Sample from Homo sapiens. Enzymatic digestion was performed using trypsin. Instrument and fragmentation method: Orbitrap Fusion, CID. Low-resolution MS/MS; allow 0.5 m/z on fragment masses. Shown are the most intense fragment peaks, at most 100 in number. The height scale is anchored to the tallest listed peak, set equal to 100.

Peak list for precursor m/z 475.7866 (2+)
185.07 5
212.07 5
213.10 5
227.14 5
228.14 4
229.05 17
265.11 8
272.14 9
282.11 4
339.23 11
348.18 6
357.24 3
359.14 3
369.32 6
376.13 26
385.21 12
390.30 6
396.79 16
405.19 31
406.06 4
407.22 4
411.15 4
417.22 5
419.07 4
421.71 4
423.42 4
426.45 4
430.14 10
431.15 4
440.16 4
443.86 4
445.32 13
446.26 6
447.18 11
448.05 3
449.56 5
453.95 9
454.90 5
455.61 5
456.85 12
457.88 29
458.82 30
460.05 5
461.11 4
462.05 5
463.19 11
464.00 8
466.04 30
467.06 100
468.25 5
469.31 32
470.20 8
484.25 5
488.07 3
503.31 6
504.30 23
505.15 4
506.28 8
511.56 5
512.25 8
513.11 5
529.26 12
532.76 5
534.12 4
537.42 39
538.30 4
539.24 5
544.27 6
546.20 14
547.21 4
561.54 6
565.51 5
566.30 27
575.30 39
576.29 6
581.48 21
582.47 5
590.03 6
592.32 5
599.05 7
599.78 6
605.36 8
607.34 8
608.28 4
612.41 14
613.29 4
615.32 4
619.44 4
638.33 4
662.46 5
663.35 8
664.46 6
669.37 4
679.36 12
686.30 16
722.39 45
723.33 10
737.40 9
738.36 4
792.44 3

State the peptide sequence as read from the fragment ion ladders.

Precursor m/z = 475.7866, charge = 2+, neutral mass = 949.559 Da.

y series, read from the C-terminus, beginning at water plus a proton (19.018):
y? 185.07: +166.05 = a gap of unknown composition
y? 282.11: +97.04 = P
y? 339.23: +57.12 = G
y? 566.30: +227.07 = a gap, perhaps A + R, or K/Q + V, or L/I + N
y? 679.36: +113.06 = L/I
y? 792.44: +113.08 = L/I
From the last y ion to the intact peptide (MH+): 158.13 = a gap, perhaps A + S, or G + T

Series: b; read from: N-terminus; start: a proton (1.007):
b? 272.14: +271.13 = a gap, perhaps D + R
b? 385.21: +113.07 = L/I
b? 484.25: +99.04 = V
b? 612.41: +128.16 = K/Q
b? 669.37: +56.96 = G
Mass difference, last b ion to MH+ minus H2O: 263.19 = a gap of unknown composition

These singly charged ions give only part of the sequence: [158.13]LLV(K/Q)GP[166.05]. L is written for L/I.

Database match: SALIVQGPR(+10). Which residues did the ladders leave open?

158.13 = SA (calculated 158.069)
166.05 = R(+10) (calculated 166.109)
Whole peptide: calculated 949.558 Da, measured 949.559.

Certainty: 99%
Annotation: 467.06 is parent-H2O++ | 566.30 is y5+ | 396.79 is y7++ | 612.41 is b6+ | 679.36 is y6+ | 385.21 is b4+ | 339.23 is y3+ | 272.14 is b3+ | 265.11 is y2-NH3+ | 484.25 is b5+ | 185.07 is y1+ | 669.37 is b7+ | 613.29 is b6+ iso1 | 282.11 is y2+ | 792.44 is y7+